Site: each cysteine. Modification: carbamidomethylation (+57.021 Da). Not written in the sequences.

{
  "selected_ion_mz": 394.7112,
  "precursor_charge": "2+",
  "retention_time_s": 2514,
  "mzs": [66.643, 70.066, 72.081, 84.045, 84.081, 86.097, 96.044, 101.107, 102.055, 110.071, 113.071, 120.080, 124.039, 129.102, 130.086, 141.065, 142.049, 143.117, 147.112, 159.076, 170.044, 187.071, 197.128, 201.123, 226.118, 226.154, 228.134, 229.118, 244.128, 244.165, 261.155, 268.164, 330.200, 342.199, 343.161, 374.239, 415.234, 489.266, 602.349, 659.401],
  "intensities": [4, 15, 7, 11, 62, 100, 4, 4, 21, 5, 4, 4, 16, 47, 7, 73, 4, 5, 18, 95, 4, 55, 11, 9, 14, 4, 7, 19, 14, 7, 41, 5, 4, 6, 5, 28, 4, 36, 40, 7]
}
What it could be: {"GELDLNK": "confident"}
Monoisotopic mass: 787.4076 Da; Backbone bonds with an ion: 5 of 6; Measured neutral mass: 787.408 Da
Peaks accounted for:
ion	m/z
immonium E-H2O	84.05
immonium K-NH3	84.08
immonium L/I	86.10
immonium K	101.11
immonium E	102.06
y1-H2O	129.10
y1-NH3	130.09
y1	147.11
a2	159.08
b2	187.07
internal LD-CO	201.12
internal LN	228.13
internal LD	229.12
y2-NH3	244.13
y2	261.16
internal LDL	342.20
internal DLN	343.16
y3	374.24
y4	489.27
y5	602.35

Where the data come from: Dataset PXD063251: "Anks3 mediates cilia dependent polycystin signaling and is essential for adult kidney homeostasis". This sample is of Mus musculus origin. Conditions of this sample: strain: Pkd1 flox/flox; Pax8rtTA; TetOCre; material: primary kidney cell culture; extract: anti-Anks3 immunoprecipitate, 75 kDa gel band. Digestion protease: trypsin. These spectra were measured on Q Exactive Plus.